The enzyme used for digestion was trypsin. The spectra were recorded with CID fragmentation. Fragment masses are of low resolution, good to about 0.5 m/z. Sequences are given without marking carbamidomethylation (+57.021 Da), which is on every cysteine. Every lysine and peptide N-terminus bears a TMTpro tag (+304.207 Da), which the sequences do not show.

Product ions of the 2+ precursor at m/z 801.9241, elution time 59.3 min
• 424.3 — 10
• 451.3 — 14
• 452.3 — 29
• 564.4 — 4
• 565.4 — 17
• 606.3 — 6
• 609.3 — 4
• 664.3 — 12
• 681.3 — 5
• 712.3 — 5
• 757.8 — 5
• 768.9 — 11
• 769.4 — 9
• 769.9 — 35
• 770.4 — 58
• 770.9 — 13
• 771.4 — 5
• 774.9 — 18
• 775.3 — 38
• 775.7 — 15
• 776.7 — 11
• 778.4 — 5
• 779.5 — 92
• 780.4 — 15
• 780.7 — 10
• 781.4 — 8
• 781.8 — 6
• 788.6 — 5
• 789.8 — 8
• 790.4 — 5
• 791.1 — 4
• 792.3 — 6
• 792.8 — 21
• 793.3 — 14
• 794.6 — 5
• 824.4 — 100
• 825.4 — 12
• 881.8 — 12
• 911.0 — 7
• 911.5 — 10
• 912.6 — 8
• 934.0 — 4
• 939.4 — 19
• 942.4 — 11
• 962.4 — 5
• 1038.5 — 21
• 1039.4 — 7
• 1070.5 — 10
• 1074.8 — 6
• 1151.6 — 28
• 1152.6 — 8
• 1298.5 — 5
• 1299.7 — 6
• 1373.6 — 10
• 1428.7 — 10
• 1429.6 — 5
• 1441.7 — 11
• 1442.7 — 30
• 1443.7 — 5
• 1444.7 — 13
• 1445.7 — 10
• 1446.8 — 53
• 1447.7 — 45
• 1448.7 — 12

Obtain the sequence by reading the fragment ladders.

A neutral mass of 1601.834 Da follows from the precursor at m/z 801.9241 with charge 2+.

From a start of water plus a proton (19.018), the y ions read from the C-terminal end:
y 824.4: +805.4 = a stretch that the mass alone does not identify
y 939.4: +115.0 = D
y 1038.5: +99.1 = V
y 1151.6: +113.1 = L/I
From the last y ion to the whole peptide (MH+): 451.2 = F with the terminal +304.21

For the b series, read from the N-terminus and start from a proton (1.007):
b1 452.3: +451.3 = F with the terminal +304.21
b2 565.4: +113.1 = L/I
b3 664.3: +98.9 = V
b4 779.5: +115.2 = D
b5 942.4: +162.9 = Y
b6 1070.5: +128.1 = Q
b8 1299.7: +229.2 = a gap that could be D + N, or Q + T
b9 1428.7: +129.0 = E
Remaining mass between the last b ion and MH+ - H2O: 156.1 = R

Partial sequence: FLVDYQ[229.2]ER. L stands for leucine or isoleucine, which have the same mass.

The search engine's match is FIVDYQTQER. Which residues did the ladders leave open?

The gap of 229.2 is TQ, calculated 229.106.
Its calculated mass is 1601.837 Da, and the precursor gives 1601.834.

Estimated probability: 99%
Peak assignments: a1 (424.3), b1 (452.3), b2 (565.4), b3 (664.3), b4 (779.5), b4 13C (780.4), precursor-H2O++ (792.8), y6 (824.4), y6 13C (825.4), y7 (939.4), b5 (942.4), y8 (1038.5), y8 13C (1039.4), b6 (1070.5), y9 (1151.6), y9 13C (1152.6), b8 (1299.7), b9 (1428.7), b9 13C (1429.6)